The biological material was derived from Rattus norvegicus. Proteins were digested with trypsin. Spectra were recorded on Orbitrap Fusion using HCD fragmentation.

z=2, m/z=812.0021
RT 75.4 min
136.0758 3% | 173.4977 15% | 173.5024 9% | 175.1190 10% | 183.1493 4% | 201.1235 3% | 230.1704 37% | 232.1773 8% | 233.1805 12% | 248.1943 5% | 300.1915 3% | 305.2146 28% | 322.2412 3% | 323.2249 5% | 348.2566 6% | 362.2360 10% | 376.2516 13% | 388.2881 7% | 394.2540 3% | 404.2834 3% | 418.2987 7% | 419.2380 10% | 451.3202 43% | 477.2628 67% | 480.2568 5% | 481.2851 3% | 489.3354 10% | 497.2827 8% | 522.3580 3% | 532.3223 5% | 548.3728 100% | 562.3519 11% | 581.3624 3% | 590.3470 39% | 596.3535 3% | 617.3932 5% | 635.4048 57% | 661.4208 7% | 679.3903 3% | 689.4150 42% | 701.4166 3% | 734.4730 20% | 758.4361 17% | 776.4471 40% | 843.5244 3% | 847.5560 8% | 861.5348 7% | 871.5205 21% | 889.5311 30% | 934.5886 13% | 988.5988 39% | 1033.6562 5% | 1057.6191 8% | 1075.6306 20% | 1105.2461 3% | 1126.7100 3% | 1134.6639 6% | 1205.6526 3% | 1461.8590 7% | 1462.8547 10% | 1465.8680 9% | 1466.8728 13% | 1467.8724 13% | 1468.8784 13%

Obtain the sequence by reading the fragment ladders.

The precursor has m/z 812.0021 and charge 2+, which gives a neutral mass of 1621.990 Da.

The y ions, taken from the C-terminus, build up from water plus a proton (19.018):
y1 451.3202: +432.3024 = K(+304.21)
y2 548.3728: +97.0526 = P
y3 635.4048: +87.0320 = S
y4 734.4730: +99.0682 = V
y5 847.5560: +113.0830 = L/I
y6 934.5886: +87.0326 = S
y7 1033.6562: +99.0676 = V
Remainder from the last y ion to MH+: 589.34 = a mass that would fit E + R, or V + W, after taking off the terminal +304.21

b ions: N-terminus first, starting mass one proton (1.007):
b1 362.2360: +361.2287 = G with the terminal +304.21
b2 477.2628: +115.0268 = D
b3 590.3470: +113.0842 = L/I
b4 689.4150: +99.0680 = V
b5 776.4471: +87.0321 = S
b6 889.5311: +113.0840 = L/I
b7 988.5988: +99.0677 = V
b8 1075.6306: +87.0318 = S
Beyond the last b ion, up to the whole peptide (MH+, less water): 529.36 = a mass that would fit K(+304.21) + P

The match is the peptide (+304.21)-GDIVSLVSPK(+304.21). Its calculated mass is 1621.990 Da. The ladders do not distinguish L from I.

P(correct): 0.99
Identified fragments: 201.1235 internal-SL, 300.1915 internal-IVS, 305.2146 intact tag, 362.2360 b1, 451.3202 y1, 477.2628 b2, 548.3728 y2, 562.3519 a3, 590.3470 b3, 617.3932 y3-H2O, 635.4048 y3, 661.4208 a4, 689.4150 b4, 734.4730 y4, 758.4361 b5-H2O, 776.4471 b5, 847.5560 y5, 861.5348 a6, 871.5205 b6-H2O, 889.5311 b6, 934.5886 y6, 988.5988 b7, 1033.6562 y7, 1057.6191 b8-H2O, 1075.6306 b8